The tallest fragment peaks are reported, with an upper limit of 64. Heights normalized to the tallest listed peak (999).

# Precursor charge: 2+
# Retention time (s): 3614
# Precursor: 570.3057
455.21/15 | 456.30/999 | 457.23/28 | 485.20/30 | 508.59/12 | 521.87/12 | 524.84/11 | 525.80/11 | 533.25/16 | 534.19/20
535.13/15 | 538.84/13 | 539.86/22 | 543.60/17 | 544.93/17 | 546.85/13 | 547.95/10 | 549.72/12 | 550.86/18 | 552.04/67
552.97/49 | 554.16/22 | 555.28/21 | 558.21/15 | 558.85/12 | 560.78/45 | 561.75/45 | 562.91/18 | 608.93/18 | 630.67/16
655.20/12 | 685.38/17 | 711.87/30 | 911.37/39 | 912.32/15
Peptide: DIPEISPAAAR - 0.85
Error: -1.2 ppm
Intensity explained: 63%
Bond coverage: 2 of 10
Protein match: DM10 domain-containing protein (PMACD_LOCUS9828, A0A821U4K9)
Residues: 574-584
Stretches of unproven order: D1-I2, P3-S6, P7-R11
What each peak is:
- y5, 485.20
- y9, 911.37
- y9²⁺, 456.30
- y9 iso1, 912.32

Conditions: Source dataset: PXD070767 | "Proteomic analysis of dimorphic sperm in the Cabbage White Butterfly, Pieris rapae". The sample analysed here came from Pieris rapae rapae. The sample: health: wild-caught adult male. The proteins had been digested by trypsin. The measurements used Orbitrap Fusion Lumos as the mass spectrometer and CID for fragmentation. Low-resolution MS/MS; allow 0.5 m/z on fragment masses.